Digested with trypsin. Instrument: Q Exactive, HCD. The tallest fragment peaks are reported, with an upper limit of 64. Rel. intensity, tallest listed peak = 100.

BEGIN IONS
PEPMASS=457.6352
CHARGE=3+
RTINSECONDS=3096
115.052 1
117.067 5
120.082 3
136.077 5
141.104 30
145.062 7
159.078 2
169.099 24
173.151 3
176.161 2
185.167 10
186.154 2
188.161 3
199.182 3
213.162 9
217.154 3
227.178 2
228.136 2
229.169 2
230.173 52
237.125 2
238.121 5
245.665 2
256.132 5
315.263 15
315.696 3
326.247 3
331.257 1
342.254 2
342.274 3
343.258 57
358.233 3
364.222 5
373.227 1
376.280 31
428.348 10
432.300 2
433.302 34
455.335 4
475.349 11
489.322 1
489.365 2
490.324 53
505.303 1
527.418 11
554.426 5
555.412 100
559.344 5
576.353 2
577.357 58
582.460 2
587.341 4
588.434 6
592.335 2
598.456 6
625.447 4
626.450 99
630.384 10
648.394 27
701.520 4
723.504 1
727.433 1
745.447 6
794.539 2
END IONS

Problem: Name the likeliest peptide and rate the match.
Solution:
1. (tmt)-LLVAPASGGK(tmt), probability 0.99

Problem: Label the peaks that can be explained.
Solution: int GG = 115.052, int SG-CO = 117.067, int AP-CO = 141.104, int SG = 145.062, int AS = 159.078, int AP = 169.099, int LV-CO = 185.167, int LV = 213.162, y2^2 = 217.154, cleaved tag = 230.173, int PAS-H2O = 238.121, y3^2 = 245.665, int PAS = 256.132, a1 = 315.263, y5-H2O^2 = 315.696, b1 = 343.258, y6-H2O^2 = 364.222, y6^2 = 373.227, y1 = 376.280, a2 = 428.348, y2 = 433.302, y3 = 490.324, a3 = 527.418, b3 = 555.412, y4-H2O = 559.344, y4 = 577.357, a4 = 598.456, b4 = 626.450, y5-H2O = 630.384, y5 = 648.394, b5 = 723.504, y6-H2O = 727.433, y6 = 745.447, b6 = 794.539

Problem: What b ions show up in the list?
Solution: b1, b3, b4, b5 and b6.

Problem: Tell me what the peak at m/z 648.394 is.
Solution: At m/z 648.394 the ion is y5, which denotes the last 5 residues (ASGGK), charge 1+.

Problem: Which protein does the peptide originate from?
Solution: Collagen alpha-1(XIV) chain (Col14a1, Q80X19, Mus musculus), residues 62 to 71.